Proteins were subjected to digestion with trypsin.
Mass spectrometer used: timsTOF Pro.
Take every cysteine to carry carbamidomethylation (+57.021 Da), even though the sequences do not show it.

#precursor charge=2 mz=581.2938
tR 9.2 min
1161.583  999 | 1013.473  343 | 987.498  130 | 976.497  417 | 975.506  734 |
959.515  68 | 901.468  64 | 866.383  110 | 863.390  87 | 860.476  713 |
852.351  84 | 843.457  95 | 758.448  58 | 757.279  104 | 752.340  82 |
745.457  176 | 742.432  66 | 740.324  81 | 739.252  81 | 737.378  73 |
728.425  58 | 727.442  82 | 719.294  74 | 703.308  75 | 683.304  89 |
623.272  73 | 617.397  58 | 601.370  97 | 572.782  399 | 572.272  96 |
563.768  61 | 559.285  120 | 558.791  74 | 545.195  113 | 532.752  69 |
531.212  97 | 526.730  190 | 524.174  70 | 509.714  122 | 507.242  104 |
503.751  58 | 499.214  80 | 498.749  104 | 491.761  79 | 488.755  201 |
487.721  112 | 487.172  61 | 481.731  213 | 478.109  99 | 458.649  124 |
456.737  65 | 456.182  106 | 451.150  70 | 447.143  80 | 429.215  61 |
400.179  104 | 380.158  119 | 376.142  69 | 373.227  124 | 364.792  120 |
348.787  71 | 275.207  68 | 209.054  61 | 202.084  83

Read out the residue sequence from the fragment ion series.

In neutral form, the 2+ precursor at m/z 581.2938 has a mass of 1160.573 Da.

y series, read from the C-terminus, starting from water plus a proton (19.018):
y2 275.207: +256.189 = tentatively K + K
y(n) 617.397: +342.190 = a gap that fits R + W (order open)
y(n) 745.457: +128.060 = Q
y(n) 860.476: +115.019 = D
y(n) 975.506: +115.030 = D
Difference between MH+ and the last y ion: 186.07 = W

Putting the steps together: WDDQ{342.190}{256.189}. This is not a full sequence.

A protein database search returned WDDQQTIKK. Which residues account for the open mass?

The gap of 342.190 is QTI, calculated 342.190.
The gap of 256.189 is KK, calculated 256.190.
Calculated mass 1160.583 Da; observed 1160.573 Da.

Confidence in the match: 0.99
Assigned peaks: 275.207: y2 | 373.227: y6++ | 545.195: b4 | 572.782: precursor-NH3++ | 617.397: y5 | 727.442: y6-H2O | 728.425: y6-NH3 | 745.457: y6 | 757.279: b6-NH3 | 843.457: y7-NH3 | 860.476: y7 | 975.506: y8 | 1161.583: precursor